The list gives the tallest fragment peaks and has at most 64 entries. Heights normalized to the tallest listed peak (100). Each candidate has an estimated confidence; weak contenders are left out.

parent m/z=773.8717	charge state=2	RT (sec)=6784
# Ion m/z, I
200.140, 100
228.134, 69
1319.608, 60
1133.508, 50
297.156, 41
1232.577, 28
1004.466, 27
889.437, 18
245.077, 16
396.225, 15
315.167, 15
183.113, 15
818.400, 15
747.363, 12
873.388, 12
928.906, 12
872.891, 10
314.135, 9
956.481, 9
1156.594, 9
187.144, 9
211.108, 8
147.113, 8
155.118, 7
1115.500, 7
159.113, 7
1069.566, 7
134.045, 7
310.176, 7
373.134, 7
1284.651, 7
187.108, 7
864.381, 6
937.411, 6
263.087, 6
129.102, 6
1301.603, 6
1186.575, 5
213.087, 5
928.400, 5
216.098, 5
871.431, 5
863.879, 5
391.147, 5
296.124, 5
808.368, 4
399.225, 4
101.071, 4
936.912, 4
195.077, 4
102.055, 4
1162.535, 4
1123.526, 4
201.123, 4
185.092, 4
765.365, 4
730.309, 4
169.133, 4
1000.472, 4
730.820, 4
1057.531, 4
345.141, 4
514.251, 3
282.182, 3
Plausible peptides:
  NLSVEDAARLSQED - almost certain
Modifications: none; Calculated monoisotopic mass: 1545.7271 Da; Share of listed intensity explained: 78%; Bond coverage: 12 of 13; Source protein: Catalase (CAT, P04040); Location: 244-257; Taxon: Homo sapiens; Observed mass: 1545.729 Da; Stretches of unproven order: N1-L2
Annotation: 134.045 -> y1, 263.087 -> y2, 391.147 -> y3, 747.363 -> y6, 818.400 -> y7, 889.437 -> y8, 1004.466 -> y9, 1133.508 -> y10, 1232.577 -> y11, 1319.608 -> y12, 228.134 -> b2, 315.167 -> b3, 956.481 -> b9, 1069.566 -> b10, 1156.594 -> b11, 1284.651 -> b12, 245.077 -> y2-H2O, 373.134 -> y3-H2O, 871.431 -> y8-H2O, 1115.500 -> y10-H2O, 1301.603 -> y12-H2O, 211.108 -> b2-NH3, 297.156 -> b3-H2O, 396.225 -> b4-H2O, 200.140 -> a2, 765.365 -> precursor-NH3^2+, 159.113 -> int(SV-CO), 183.113 -> int(LS-H2O), 187.108 -> int(SV), 201.123 -> int(LS), 216.098 -> int(SQ), 345.141 -> int(SQE), 101.071 -> immonium Q, 102.055 -> immonium E

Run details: Taxonomy: Homo sapiens. The sample: method: Q Exactive, LC-MS/MS. Precursor fragmentation: HCD.